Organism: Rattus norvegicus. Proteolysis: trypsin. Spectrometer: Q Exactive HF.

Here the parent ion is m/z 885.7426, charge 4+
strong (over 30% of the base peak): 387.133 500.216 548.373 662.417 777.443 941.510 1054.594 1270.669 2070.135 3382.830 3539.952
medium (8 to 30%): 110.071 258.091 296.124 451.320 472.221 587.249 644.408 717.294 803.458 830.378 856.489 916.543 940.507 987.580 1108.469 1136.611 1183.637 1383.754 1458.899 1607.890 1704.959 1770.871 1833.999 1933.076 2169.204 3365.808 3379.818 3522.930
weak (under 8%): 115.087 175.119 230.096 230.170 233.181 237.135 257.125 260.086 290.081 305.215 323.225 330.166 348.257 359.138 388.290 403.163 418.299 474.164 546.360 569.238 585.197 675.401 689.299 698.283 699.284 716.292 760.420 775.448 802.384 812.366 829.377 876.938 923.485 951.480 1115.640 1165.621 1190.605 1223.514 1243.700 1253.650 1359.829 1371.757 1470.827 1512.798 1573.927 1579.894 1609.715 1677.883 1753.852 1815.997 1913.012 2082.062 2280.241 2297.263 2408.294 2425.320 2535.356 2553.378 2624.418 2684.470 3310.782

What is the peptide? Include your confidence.
[TMTpro]-LQEQLAQQQVHVEMDVAK[TMTpro]PDLTAALR (99%)

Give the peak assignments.
175.119 = y1+, 644.408 = y6+, 856.489 = y8+, 1359.829 = y10+, 1458.899 = y11+, 1573.927 = y12+, 1704.959 = y13+, 1833.999 = y14+, 1933.076 = y15+, 2070.135 = y16+, 2169.204 = y17+, 2297.263 = y18+, 2425.320 = y19+, 2553.378 = y20+, 2624.418 = y21+, 418.299 = b1+, 546.360 = b2+, 675.401 = b3+, 803.458 = b4+, 916.543 = b5+, 987.580 = b6+, 1115.640 = b7+, 1243.700 = b8+, 1371.757 = b9+, 1470.827 = b10+, 1607.890 = b11+, 2082.062 = b15+, 2684.470 = b18+, 1815.997 = y14-H2O+, 2280.241 = y18-NH3+, 2408.294 = y19-NH3+, 2535.356 = y20-H2O+, 1579.894 = a11+, 3539.952 = parent+, 330.166 = internal-DLT, 110.071 = Imm-H, 305.215 = whole tag

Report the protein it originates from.
Glial fibrillary acidic protein (Gfap, P47819), residues 209 to 234.

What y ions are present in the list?
y1, y6, y8, y10, y11, y12, y13, y14, y15, y16, y17, y18, y19, y20 and y21.